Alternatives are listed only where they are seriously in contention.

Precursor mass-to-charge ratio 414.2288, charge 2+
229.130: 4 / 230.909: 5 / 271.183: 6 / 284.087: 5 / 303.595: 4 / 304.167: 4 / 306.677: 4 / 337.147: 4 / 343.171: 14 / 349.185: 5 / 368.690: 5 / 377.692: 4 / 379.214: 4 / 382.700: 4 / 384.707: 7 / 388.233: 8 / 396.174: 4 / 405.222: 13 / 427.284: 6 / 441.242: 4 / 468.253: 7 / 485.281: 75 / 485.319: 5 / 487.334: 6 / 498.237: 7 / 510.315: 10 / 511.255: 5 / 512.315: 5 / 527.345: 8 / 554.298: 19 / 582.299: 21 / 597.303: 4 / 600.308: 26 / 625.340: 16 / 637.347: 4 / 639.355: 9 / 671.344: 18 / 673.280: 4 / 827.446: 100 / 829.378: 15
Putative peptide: ARDPAAAR - 0.98
Mods: none | Molecular formula: C33H58N14O11 | Theoretical neutral mass: 826.4409 Da | Error: +2.5 ppm | Bond coverage: 4 of 7 | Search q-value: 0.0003 | Protein: GntR-family transcriptional regulator (CCNA_02904, A0A0H3CAZ4) | Neutral mass: 826.443 Da
Annotation: 229.130 [y2-NH3], 343.171 [b3], 388.233 [y4], 405.222 [precursor-H2O++], 468.253 [y5-NH3], 485.281 [y5], 582.299 [b6], 600.308 [y6], 827.446 [precursor]

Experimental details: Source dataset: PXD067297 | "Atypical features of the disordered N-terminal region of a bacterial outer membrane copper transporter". Sample origin: Caulobacter vibrioides NA1000. Conditions of this sample: strain: NA1000; medium: PYE. Proteins were subjected to digestion with trypsin. Data were collected on timsTOF Pro.